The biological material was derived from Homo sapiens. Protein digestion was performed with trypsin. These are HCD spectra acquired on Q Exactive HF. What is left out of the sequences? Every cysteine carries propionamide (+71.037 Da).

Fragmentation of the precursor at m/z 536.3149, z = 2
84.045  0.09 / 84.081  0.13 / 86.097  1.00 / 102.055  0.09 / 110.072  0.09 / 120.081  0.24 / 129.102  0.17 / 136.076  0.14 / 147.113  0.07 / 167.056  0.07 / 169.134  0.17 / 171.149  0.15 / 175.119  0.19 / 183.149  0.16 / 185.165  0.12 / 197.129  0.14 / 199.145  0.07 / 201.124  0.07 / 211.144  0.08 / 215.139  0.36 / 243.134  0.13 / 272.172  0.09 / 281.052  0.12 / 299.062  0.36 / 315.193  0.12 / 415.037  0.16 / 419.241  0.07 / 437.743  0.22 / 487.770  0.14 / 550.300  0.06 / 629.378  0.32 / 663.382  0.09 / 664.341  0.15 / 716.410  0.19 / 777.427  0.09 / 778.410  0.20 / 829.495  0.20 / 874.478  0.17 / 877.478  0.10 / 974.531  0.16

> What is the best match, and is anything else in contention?
- EILSPLFPR, probability 99%

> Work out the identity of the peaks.
  86.097 imm. L/I
  215.139 a2
  629.378 y5
  120.081 imm. F
  829.495 y7
  716.410 y6
  175.119 y1
  183.149 int(PL-CO)
  243.134 b2
  315.193 y5^2+
  102.055 a1
  272.172 y2
  84.045 imm. E-H2O
  211.144 int(PL)
  201.124 int(LS)
  419.241 y3

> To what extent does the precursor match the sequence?
The expected m/z is 536.3135, making the error +2.6 ppm.